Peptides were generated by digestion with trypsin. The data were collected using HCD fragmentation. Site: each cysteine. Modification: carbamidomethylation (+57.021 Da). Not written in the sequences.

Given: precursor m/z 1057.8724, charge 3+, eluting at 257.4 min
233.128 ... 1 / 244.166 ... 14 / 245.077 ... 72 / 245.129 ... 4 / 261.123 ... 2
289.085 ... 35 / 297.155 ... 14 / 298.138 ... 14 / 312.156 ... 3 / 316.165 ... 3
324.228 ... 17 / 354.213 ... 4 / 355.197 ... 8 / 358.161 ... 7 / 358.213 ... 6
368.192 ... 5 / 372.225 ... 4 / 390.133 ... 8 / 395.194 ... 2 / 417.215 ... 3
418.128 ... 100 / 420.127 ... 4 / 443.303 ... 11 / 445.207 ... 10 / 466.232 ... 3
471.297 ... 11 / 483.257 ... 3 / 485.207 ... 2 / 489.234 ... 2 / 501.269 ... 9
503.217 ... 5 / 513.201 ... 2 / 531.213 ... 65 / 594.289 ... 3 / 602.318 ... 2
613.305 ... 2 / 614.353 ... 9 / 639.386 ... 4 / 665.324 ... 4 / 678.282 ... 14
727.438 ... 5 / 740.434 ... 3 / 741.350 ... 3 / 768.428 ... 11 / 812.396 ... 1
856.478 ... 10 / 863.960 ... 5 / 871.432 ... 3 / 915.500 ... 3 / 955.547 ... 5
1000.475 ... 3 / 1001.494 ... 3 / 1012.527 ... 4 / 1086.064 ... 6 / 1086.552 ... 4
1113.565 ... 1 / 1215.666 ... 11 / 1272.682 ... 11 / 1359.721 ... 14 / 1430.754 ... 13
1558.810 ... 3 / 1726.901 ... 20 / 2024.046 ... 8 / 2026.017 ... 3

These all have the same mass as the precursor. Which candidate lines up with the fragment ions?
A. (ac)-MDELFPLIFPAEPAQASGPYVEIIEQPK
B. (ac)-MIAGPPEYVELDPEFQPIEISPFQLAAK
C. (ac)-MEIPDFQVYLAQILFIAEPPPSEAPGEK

(ac)-MDELFPLIFPAEPAQASGPYVEIIEQPK, listed as A.

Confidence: confident, 99%
Peak assignments:
- 233.13: internal PY-CO
- 244.17: y2
- 245.08: internal DE
- 245.13: internal FP
- 261.12: internal PY
- 289.09: b2
- 297.16: internal PAQ
- 298.14: internal PAE
- 316.17: internal FPA
- 324.23: internal PLI
- 354.21: y3-H2O
- 355.20: y3-NH3
- 358.16: internal DEL
- 358.21: internal LFP
- 368.19: internal PAQA
- 372.23: y3
- 390.13: a3
- 395.19: internal PAEP
- 417.22: internal GPYV
- 418.13: b3
- 445.21: internal FPAE
- 466.23: internal PAEPA
- 471.30: internal LFPL
- 483.26: y4-H2O
- 489.23: internal PYVE
- 501.27: y4
- 503.22: a4
- 513.20: b4-H2O
- 531.21: b4
- 594.29: internal PAEPAQ
- 602.32: internal PYVEI
- 614.35: y5
- 639.39: internal PLIFPA
- 678.28: b5
- 727.44: y6
- 856.48: y7
- 863.96: y16++
- 955.55: y8
- 1001.49: b8
- 1012.53: y19++
- 1086.06: y20++
- 1215.67: y10
- 1272.68: y11
- 1359.72: y12
- 1430.75: y13
- 1558.81: y14
- 1726.90: y16
- 2024.05: y19